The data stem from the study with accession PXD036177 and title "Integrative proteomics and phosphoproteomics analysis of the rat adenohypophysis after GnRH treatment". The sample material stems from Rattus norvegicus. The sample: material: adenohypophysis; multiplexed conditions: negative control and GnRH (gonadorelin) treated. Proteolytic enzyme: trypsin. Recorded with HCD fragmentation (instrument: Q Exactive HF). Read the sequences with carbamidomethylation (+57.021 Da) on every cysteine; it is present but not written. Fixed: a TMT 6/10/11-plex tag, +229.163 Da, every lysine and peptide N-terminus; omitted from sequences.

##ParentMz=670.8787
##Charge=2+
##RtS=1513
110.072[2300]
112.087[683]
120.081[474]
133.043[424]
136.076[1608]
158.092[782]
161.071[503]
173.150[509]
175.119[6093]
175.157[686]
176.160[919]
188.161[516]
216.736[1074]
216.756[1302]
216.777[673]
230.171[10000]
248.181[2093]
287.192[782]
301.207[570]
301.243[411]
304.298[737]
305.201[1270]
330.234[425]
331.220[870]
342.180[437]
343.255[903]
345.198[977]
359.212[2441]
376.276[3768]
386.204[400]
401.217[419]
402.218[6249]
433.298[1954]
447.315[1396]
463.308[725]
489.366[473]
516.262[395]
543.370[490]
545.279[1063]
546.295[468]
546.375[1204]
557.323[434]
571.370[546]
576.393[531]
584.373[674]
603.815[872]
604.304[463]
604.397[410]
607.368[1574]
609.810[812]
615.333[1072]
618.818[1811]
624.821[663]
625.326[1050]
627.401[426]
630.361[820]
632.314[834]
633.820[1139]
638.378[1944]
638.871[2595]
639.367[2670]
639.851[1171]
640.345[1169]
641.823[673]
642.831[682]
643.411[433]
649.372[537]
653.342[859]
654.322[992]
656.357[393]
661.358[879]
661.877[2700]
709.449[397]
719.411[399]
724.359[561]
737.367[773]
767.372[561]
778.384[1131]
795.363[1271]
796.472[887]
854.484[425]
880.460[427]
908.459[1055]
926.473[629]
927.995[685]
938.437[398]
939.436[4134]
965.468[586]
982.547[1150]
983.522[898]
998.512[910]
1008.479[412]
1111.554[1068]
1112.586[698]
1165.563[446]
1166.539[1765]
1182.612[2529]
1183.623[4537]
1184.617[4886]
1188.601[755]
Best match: EGESYIGK
Chance of being right: 99%
Could also be: none
Elemental formula: C54[13C]8H99N11[15N]2O19
Calculated mass: 1339.7389 Da
Mass error: +2.9 ppm
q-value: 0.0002
Organism: Rattus norvegicus
Observed mass: 1339.743 Da
Order not fixed by the main ion series: G2-E3
Fragment assignments:
Imm-Y	136.076
intact tag	230.171
a1	331.220
b1	359.212
y1	376.276
y2	433.298
b3	545.279
y3	546.375
b4	632.314
parent-H2O^2	661.877
y4	709.449
b5	795.363
y5	796.472
a6	880.460
b6	908.459
b7	965.468
y7	982.547